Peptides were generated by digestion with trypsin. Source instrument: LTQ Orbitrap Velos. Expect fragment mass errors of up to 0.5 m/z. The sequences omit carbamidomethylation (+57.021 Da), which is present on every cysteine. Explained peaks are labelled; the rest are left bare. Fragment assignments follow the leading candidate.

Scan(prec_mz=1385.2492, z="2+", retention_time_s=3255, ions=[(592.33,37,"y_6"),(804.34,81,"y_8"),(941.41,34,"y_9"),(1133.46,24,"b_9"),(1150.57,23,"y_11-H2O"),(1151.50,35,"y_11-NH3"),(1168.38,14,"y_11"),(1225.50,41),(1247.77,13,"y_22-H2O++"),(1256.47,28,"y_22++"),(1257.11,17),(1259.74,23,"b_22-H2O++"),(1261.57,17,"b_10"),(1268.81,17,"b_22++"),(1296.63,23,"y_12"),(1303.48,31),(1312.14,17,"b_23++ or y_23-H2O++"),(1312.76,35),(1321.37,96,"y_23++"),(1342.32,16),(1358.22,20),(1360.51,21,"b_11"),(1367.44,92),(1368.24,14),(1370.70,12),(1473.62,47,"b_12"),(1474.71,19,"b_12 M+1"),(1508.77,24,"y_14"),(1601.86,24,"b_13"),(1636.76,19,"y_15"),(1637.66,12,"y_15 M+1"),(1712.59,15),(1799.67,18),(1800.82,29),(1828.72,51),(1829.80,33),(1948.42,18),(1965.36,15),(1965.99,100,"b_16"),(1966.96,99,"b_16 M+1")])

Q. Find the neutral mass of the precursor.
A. First m/z − 1.00728, then × 2: 2768.484 Da.

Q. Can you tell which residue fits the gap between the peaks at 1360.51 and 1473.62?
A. Gap of 113.11 observed, consistent with residue mass 113.08 for leucine or isoleucine (L/I).

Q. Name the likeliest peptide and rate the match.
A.
- KESYSIYVYKVLKQVHPDTGISSK - 99%

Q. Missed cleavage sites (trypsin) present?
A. 3, located after K1, K10 and K13.

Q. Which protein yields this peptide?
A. Histone H2B type 3-B (H2BC26, Q8N257), residues 35 to 58 (not unique: other genes encoding it, 4).

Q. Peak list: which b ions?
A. b9, b10, b11, b12, b13, b16 and b22.